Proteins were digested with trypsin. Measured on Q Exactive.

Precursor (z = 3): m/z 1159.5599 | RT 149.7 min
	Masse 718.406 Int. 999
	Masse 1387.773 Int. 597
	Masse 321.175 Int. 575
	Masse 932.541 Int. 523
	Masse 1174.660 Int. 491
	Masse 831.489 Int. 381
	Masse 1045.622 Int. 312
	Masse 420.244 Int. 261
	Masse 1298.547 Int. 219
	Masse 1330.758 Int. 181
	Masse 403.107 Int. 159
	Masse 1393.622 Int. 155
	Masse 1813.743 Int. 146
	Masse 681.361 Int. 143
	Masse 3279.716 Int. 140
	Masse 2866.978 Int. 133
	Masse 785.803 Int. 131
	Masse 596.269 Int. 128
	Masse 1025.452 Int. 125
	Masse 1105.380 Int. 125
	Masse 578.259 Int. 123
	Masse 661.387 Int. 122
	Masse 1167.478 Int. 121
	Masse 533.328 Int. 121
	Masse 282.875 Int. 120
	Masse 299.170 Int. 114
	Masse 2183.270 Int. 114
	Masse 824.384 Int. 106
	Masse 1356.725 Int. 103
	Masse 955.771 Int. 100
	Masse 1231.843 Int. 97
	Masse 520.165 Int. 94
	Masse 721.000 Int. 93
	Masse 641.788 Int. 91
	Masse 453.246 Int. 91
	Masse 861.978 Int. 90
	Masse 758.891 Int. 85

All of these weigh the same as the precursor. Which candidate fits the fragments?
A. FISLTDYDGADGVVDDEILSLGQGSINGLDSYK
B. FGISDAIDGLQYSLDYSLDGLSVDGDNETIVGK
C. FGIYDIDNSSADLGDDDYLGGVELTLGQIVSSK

Answer: C

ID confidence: 0.99
Interpreted peaks: LGQ internal (299.170) | y3 (321.175) | GDDD internal (403.107) | y4 (420.244) | y5 (533.328) | b5-H2O (578.259) | b5 (596.269) | y6 (661.387) | y7 (718.406) | b7 (824.384) | y8 (831.489) | y9 (932.541) | b9 (1025.452) | y10 (1045.622) | y11 (1174.660) | b12 (1298.547) | y13 (1330.758) | y14 (1387.773) | b13-H2O (1393.622) | b17 (1813.743)